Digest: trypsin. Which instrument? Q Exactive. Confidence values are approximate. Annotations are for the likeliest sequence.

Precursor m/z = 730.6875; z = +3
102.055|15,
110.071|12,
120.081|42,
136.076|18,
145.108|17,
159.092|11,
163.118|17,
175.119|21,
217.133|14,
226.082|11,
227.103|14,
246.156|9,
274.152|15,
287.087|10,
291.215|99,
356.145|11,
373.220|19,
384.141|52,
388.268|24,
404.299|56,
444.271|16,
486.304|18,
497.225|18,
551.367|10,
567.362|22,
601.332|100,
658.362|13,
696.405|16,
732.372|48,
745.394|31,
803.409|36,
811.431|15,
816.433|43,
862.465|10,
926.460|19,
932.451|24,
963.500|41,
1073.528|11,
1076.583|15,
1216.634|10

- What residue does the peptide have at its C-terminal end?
  The residue is lysine (K).

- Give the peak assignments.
  291.215 (y(1) +K(itraq4)); 404.299 (y(2) +L); 567.362 (y(3) +Y); 696.405 (y(4) +E); 811.431 (y(5) +D); 926.460 (y(6) +D); 1073.528 (y(7) +F); 274.152 (b(1) +(itraq4)-E); 373.220 (b(2) +V); 486.304 (b(3) +L); 601.332 (b(4) +D); 732.372 (b(5) +M); 803.409 (b(6) +A); 932.451 (b(7) +E); 246.156 (a(1)); 102.055 (imm(E)); 120.081 (imm(F)); 136.076 (imm(Y)); 145.108 (whole tag)

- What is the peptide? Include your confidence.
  {"(itraq4)-EVLDMAENAFDDEYLK(itraq4)": "very high, 99%"}

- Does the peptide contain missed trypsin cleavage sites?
  It has none.

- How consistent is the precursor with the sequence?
  Expected m/z 730.6887; deviation -1.6 ppm.

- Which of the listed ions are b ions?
  b1, b2, b3, b4, b5, b6 and b7.

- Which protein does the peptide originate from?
  Ecto-ADP-ribosyltransferase 3 (Art3, Q8R2G4), residues 27 to 42.